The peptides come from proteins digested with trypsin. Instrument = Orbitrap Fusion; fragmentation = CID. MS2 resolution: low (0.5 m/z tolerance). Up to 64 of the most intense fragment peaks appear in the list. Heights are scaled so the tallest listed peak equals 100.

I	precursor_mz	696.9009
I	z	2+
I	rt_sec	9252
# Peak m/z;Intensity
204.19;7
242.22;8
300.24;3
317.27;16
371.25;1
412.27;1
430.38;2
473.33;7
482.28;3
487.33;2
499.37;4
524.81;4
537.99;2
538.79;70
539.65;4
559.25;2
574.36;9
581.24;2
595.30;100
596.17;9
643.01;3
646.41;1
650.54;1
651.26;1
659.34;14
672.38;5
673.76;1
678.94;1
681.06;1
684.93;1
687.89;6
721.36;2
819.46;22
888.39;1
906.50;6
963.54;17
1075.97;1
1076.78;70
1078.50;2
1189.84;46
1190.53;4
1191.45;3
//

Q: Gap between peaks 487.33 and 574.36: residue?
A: The residue matching the gap of 87.03 is serine (S), residue mass 87.03.

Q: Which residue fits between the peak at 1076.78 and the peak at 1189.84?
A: The distance between the peaks is 113.06, which fits the residue mass of leucine or isoleucine (L/I), 113.08.

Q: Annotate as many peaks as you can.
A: 1076.78 b8; 1189.84 b9; 819.46 b5; 963.54 y9 or b7; 317.27 y3; 574.36 y6; 204.19 y2; 906.50 b6; 687.89 p-18^2+; 672.38 b4; 300.24 y3-17; 559.25 b3; 487.33 y5

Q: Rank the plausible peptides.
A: {"[TMT6plex]-TVELFSGIIQG": "99%"}

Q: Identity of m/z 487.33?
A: That peak, m/z 487.33, is y5: the last 5 residues (GIIQG), charge 1+.

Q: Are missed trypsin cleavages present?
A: It has none.

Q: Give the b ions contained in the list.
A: b3, b4, b5, b6, b8 and b9.